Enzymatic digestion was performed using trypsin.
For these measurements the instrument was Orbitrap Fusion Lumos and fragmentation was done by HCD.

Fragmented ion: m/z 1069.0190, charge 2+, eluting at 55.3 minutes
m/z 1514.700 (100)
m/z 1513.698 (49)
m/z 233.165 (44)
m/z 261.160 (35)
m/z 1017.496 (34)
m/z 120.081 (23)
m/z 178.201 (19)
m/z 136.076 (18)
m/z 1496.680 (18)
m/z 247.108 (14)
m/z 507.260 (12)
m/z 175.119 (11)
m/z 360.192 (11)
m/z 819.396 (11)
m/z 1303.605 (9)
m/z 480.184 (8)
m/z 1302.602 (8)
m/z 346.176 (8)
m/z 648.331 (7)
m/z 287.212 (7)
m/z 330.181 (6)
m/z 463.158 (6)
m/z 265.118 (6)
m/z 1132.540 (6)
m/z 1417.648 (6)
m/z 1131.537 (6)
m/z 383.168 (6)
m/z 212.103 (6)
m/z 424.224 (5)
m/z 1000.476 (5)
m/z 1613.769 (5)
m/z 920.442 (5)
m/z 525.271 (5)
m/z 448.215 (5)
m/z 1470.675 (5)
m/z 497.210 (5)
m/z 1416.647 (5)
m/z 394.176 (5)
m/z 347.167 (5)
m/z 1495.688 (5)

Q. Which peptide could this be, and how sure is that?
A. FLYTVPNGNNPTGNSLTGDR, probability 99%

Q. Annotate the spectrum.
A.
mz,ion
120.08,F immonium
136.08,Y immonium
175.12,y1
212.10,int. PN
233.17,a2
247.11,int. YT-H2O
261.16,b2
265.12,int. YT
347.17,y3
383.17,int. PNGN
424.22,b3
448.22,y4
497.21,int. PNGNN
507.26,b4-H2O
525.27,b4
648.33,y6
819.40,y8
920.44,y9
1000.48,y10-NH3
1017.50,y10
1131.54,y11
1132.54,y11 isotope
1302.60,y13
1303.61,y13 isotope
1416.65,y14
1417.65,y14 isotope
1495.69,y15-H2O
1496.68,y15-NH3
1513.70,y15

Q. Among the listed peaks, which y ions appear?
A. y1, y3, y4, y6, y8, y9, y10, y11, y13, y14 and y15.